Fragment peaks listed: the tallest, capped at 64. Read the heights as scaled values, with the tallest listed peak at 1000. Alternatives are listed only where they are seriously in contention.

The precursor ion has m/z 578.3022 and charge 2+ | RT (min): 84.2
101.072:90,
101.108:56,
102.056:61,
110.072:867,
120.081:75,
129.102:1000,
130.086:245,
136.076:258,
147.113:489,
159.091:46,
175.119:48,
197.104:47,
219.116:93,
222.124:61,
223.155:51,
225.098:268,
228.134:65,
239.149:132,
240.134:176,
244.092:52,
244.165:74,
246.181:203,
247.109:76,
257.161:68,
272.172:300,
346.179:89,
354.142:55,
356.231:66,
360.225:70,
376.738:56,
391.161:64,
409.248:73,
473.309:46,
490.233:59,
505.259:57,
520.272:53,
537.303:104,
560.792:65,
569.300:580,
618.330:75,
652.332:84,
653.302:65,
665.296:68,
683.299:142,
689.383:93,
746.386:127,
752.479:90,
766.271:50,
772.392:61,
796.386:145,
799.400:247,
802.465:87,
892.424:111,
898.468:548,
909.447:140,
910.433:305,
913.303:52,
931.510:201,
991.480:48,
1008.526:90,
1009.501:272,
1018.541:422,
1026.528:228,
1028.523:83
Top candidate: KQVFDQYVK at M+1 (confidence 0.90)
PTMs: none | Calculated mass: 1153.6132 Da | Organism: Homo sapiens | Precursor neutral mass: 1154.590 Da (M+1 peak)
Annotation: 101.072 (Q immonium) | 101.108 (a_1) | 120.081 (F immonium) | 129.102 (y_1-H2O) | 130.086 (y_1-NH3) | 136.076 (Y immonium) | 147.113 (y_1) | 228.134 (internal-QV) | 239.149 (b_2-H2O) | 240.134 (b_2-NH3) | 244.092 (internal-DQ) | 246.181 (y_2) | 257.161 (b_2) | 356.231 (b_3) | 391.161 (internal-FDQ) | 409.248 (y_3) | 490.233 (internal-QVFD) | 505.259 (y_8-NH3^2) | 520.272 (y_4-NH3) | 537.303 (y_4) | 569.300 (parent-NH3^2) | 618.330 (b_5) | 652.332 (y_5) | 746.386 (b_6) | 799.400 (y_6) | 892.424 (b_7-NH3) | 898.468 (y_7) | 909.447 (b_7) | 991.480 (b_8-NH3) | 1008.526 (b_8) | 1009.501 (y_8-NH3) | 1026.528 (y_8)

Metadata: The sample under study is from Homo sapiens. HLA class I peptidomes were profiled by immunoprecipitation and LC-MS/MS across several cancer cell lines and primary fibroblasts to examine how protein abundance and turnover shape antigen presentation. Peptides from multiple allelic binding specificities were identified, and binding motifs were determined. Experimental condition: strain: HCC1143; material: cells; extract: HLA class I bound peptides (immunoprecipitation); method: Q Exactive. Tandem mass spectra were obtained by HCD.